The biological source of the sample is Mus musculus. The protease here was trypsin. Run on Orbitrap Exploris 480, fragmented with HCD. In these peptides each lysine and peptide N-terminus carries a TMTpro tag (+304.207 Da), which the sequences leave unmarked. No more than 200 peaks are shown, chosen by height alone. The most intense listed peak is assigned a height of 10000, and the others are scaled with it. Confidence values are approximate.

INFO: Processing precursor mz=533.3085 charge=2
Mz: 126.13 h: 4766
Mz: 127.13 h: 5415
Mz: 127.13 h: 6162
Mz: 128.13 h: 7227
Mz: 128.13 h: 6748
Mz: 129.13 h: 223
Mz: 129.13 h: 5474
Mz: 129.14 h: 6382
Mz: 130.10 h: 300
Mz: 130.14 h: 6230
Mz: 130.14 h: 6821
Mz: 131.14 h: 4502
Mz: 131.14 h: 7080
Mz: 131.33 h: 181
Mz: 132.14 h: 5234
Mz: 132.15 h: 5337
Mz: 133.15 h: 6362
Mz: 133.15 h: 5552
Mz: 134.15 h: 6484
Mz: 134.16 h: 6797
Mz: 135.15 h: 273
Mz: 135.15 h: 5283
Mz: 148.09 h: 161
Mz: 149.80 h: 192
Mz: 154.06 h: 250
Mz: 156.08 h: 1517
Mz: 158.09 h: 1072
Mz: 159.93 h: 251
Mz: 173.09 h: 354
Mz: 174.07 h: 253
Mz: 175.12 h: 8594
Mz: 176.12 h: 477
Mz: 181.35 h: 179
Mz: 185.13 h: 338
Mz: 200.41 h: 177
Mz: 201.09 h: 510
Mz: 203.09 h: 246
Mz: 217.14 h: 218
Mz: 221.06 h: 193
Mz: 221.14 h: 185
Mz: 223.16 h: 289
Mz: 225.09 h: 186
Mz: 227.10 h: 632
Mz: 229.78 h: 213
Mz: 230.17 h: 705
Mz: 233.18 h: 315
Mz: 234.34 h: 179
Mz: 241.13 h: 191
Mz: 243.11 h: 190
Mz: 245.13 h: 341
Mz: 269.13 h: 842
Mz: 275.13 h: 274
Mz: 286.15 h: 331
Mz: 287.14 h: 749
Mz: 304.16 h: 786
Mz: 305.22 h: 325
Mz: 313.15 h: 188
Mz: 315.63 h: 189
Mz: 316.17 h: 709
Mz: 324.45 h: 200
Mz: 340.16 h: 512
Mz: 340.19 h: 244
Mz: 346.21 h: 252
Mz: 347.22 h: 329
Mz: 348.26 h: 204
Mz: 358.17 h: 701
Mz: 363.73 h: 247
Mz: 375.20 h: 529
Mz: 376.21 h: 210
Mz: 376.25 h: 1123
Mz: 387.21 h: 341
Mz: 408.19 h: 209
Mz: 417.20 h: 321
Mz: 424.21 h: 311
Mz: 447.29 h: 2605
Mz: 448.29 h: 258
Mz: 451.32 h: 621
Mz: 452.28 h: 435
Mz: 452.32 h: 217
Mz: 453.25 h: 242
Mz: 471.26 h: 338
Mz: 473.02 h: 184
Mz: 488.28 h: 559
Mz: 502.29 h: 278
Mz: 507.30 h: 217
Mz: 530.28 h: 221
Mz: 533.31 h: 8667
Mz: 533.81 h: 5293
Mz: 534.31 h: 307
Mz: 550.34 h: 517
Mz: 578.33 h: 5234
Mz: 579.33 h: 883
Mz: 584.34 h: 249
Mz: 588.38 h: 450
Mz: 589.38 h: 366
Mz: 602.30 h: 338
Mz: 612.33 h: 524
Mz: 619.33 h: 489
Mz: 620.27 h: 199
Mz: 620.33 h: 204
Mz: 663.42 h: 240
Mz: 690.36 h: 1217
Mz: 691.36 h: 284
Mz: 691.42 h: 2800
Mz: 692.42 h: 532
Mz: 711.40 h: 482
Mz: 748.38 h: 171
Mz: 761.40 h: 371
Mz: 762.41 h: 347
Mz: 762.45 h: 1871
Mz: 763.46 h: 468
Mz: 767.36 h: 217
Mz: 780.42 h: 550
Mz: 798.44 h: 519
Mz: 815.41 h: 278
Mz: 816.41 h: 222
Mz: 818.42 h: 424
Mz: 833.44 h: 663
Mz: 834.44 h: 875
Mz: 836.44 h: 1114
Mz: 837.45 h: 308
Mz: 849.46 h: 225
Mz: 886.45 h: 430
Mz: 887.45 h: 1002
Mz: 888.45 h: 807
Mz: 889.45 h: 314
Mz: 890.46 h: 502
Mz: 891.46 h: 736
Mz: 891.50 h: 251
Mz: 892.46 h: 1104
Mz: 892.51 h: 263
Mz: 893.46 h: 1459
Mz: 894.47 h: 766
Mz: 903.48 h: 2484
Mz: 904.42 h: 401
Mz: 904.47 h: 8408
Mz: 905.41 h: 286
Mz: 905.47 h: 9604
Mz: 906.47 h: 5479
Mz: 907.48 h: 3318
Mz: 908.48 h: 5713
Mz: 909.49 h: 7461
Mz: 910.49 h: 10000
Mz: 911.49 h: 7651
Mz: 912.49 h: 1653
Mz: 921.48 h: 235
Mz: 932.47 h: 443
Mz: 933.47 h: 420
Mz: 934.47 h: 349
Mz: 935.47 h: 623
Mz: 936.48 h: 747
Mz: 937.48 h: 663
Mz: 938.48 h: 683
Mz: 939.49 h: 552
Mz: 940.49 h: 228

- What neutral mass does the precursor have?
  With 1.00728 as the proton mass, (m/z − 1.00728) × 2 = 1064.602 Da.

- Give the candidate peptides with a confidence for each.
  AAMLAER, probability 0.99

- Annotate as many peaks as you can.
  126.13 = tag reporter, 127.13 = tag reporter, 127.13 = tag reporter, 128.13 = tag reporter, 128.13 = tag reporter, 129.13 = tag reporter, 129.13 = tag reporter, 129.14 = tag reporter, 130.14 = tag reporter, 130.14 = tag reporter, 131.14 = tag reporter, 131.14 = tag reporter, 132.14 = tag reporter, 132.15 = tag reporter, 133.15 = tag reporter, 133.15 = tag reporter, 134.15 = tag reporter, 134.16 = tag reporter, 135.15 = tag reporter, 135.15 = tag reporter, 158.09 = y1-NH3, 175.12 = y1, 176.12 = y1 isotope, 286.15 = y2-H2O, 287.14 = y2-NH3, 304.16 = y2, 305.22 = cleaved tag, 316.17 = internal AML, 348.26 = a1, 358.17 = y3-NH3, 375.20 = y3, 376.21 = y3 isotope, 376.25 = b1, 387.21 = internal AMLA, 447.29 = b2, 448.29 = b2 isotope, 471.26 = y4-NH3, 488.28 = y4, 533.31 = prec^2, 533.81 = prec^2 isotope, 534.31 = prec^2 2nd isotope, 550.34 = a3, 578.33 = b3, 579.33 = b3 isotope, 602.30 = y5-NH3, 619.33 = y5, 620.33 = y5 isotope, 663.42 = a4, 690.36 = y6, 691.36 = y6 isotope, 691.42 = b4, 692.42 = b4 isotope, 762.45 = b5, 763.46 = b5 isotope, 891.50 = b6, 892.51 = b6 isotope

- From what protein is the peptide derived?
  Dynamin-3 (Dnm3, Q8BZ98), residues 250 to 256.